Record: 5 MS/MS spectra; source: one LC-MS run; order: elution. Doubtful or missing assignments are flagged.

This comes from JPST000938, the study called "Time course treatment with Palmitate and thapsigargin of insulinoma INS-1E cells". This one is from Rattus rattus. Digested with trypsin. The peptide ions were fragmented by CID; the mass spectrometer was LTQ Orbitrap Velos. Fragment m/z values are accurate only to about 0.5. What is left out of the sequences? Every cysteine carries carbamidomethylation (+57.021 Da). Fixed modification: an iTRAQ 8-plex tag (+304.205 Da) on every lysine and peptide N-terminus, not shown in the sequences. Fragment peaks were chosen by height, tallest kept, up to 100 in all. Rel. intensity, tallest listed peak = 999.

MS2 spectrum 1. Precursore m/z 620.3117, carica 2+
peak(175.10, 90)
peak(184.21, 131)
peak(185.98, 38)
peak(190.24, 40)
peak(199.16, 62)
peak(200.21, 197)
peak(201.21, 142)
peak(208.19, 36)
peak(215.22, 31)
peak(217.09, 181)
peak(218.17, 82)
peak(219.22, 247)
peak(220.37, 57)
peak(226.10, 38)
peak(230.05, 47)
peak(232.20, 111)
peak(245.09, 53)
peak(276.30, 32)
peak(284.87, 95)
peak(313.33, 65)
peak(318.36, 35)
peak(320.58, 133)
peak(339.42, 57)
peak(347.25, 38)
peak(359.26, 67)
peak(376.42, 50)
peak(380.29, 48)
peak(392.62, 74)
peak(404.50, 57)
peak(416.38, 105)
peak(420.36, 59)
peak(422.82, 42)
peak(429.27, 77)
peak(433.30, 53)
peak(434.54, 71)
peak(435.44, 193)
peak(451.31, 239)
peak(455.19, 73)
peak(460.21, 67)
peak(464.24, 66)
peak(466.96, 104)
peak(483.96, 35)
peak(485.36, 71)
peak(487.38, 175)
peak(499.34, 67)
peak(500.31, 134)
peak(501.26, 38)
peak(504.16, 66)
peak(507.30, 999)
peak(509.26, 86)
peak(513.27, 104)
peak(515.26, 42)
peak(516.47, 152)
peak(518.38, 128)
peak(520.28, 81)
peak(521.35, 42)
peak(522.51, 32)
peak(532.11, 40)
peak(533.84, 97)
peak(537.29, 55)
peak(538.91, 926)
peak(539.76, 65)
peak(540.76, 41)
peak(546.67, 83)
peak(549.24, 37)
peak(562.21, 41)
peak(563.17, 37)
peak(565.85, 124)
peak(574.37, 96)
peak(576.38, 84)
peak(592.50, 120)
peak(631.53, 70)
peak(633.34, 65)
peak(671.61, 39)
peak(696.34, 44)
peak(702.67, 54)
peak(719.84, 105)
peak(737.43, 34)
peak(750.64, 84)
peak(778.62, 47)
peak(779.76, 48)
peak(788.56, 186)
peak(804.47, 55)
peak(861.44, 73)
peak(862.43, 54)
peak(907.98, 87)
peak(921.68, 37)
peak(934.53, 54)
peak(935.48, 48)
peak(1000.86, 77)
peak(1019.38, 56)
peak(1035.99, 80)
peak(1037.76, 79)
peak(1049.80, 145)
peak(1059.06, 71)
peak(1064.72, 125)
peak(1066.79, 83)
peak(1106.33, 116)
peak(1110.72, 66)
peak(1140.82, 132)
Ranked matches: unassigned

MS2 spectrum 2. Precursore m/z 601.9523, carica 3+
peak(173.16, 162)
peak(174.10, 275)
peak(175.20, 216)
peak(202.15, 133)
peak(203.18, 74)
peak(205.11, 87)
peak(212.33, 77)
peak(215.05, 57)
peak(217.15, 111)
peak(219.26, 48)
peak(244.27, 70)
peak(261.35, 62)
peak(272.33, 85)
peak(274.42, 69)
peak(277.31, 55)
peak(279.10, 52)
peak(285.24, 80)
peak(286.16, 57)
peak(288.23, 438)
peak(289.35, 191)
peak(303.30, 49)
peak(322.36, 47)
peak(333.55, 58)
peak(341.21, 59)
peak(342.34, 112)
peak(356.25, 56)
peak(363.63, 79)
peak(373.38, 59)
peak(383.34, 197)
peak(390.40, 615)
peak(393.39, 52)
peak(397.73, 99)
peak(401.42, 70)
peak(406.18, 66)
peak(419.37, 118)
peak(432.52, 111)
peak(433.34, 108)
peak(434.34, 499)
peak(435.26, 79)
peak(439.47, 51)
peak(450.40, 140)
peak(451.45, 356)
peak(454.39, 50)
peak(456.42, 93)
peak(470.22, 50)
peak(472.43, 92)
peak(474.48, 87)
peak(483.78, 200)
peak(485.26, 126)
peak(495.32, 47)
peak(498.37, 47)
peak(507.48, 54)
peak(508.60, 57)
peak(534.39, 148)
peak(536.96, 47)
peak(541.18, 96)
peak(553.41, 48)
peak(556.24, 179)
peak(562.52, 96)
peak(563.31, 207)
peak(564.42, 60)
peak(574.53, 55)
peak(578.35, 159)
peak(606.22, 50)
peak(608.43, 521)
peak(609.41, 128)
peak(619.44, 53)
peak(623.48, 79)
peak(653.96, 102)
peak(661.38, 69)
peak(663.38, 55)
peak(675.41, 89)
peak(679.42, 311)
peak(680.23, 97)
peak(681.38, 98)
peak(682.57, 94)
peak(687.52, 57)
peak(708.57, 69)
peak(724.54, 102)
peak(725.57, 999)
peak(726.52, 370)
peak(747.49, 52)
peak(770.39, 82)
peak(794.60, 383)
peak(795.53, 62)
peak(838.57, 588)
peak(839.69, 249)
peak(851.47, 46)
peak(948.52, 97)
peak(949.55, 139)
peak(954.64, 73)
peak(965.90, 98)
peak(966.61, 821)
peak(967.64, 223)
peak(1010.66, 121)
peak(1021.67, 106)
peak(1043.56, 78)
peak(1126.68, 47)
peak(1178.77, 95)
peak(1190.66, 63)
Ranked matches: no peptide assigned

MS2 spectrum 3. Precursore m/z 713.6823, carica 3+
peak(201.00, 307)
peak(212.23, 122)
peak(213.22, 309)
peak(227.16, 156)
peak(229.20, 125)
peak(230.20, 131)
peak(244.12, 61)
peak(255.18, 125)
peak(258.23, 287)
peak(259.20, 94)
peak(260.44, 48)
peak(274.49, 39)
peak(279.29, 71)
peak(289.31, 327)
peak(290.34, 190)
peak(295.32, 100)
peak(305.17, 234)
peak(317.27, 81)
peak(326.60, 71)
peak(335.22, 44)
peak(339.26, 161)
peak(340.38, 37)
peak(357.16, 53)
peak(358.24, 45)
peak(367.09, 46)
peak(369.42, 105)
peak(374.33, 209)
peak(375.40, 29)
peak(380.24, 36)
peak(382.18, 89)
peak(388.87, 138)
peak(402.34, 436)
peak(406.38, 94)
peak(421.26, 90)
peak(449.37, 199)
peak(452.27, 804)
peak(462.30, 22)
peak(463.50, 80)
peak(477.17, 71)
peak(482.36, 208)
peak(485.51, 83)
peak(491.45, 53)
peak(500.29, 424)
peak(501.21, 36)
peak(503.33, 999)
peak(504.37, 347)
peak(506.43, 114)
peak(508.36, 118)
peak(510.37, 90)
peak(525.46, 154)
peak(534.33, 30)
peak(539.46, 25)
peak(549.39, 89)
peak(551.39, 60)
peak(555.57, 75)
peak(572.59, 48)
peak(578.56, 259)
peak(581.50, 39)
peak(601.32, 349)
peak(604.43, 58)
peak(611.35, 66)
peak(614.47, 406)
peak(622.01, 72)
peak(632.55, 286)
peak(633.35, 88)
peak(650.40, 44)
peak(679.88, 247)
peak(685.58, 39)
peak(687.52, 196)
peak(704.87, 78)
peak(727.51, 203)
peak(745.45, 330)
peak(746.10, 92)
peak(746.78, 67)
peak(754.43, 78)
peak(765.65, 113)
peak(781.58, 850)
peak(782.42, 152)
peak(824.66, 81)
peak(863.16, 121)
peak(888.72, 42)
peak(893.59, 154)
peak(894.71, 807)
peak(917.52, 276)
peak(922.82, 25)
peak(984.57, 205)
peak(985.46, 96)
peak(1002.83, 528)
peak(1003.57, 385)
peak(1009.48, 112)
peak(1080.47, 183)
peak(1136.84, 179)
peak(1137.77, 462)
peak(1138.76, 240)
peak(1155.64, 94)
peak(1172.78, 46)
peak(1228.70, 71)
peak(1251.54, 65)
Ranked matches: unassigned

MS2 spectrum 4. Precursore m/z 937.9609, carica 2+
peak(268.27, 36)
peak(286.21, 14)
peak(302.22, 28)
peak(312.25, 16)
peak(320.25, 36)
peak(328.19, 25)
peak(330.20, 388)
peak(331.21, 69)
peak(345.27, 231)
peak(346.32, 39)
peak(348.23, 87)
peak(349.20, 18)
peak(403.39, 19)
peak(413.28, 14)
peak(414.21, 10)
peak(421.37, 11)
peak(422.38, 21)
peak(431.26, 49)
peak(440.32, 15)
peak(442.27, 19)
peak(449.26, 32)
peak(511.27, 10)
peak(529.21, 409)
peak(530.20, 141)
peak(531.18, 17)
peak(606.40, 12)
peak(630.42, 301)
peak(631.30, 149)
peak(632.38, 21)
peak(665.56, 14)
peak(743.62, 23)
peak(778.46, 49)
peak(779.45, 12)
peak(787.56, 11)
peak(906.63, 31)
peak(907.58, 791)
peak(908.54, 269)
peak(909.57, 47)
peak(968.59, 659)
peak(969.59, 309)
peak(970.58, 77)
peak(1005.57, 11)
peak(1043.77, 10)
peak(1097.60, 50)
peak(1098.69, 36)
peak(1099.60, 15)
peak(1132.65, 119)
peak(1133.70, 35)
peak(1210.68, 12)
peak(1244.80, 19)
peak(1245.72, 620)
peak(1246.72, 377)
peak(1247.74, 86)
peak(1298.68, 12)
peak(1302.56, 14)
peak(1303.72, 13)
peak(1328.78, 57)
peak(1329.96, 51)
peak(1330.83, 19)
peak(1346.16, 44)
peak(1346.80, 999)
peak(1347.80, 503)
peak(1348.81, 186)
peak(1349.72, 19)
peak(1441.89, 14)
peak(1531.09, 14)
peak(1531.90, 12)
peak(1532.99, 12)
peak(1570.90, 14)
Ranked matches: not identified

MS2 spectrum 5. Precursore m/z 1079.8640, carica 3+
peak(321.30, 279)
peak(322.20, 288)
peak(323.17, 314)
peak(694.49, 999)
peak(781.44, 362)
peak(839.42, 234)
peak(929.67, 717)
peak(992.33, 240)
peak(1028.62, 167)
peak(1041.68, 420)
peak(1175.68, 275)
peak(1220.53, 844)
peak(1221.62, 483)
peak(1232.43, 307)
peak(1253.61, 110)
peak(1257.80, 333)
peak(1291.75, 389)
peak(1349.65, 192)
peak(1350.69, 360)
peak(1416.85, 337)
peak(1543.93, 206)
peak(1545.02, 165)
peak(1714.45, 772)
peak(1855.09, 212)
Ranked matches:
1) EITLAVENELQGSVTEYEFSQDEFR [0.90]
Theoretical neutral mass: 3236.5668 Da
Bond coverage: 6 of 24
Peak labels: {"y2": 322.20, "y5": 694.49, "y6": 781.44, "y9": 1220.53, "y9+i": 1221.62, "y10": 1349.65, "b10": 1416.85}